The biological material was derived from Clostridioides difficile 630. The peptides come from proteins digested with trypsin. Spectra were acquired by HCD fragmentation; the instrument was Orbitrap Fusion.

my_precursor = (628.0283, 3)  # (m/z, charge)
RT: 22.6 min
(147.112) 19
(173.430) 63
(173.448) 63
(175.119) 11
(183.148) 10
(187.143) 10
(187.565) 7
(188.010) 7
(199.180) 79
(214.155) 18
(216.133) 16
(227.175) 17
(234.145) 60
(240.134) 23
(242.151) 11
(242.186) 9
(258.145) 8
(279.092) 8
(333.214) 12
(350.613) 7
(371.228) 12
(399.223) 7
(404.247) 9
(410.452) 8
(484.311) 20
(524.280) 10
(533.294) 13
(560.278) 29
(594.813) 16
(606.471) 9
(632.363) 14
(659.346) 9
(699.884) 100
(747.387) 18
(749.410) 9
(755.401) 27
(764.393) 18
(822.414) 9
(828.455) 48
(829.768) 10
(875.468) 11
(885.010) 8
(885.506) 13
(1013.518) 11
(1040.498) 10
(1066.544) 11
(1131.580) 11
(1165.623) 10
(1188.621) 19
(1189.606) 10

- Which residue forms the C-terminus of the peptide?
  Lysine (K)

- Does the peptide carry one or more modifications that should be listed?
  None to report.

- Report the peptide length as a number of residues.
  18 residues long.

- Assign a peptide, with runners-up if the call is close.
  IIKEPLGGAQKDVEAVSK
Estimated confidence: 99%

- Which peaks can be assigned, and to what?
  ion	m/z
y14++	699.88
a2+	199.18
y2+	234.15
y16++	828.46
y15-H2O++	755.40
b4+	484.31
y12+	1188.62
y1+	147.11
y15++	764.39
y7+	747.39
b2+	227.18
y2-H2O+	216.13
y12++	594.81
y6+	632.36
y5+	533.29
internal IKE	371.23
y3+	333.21
y8+	875.47
internal PLGGAQ	524.28
internal IK	242.19
y4+	404.25
y5-H2O++	258.15
internal VEAV	399.22

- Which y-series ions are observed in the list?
  y1, y2, y3, y4, y5, y6, y7, y8, y12, y14, y15 and y16.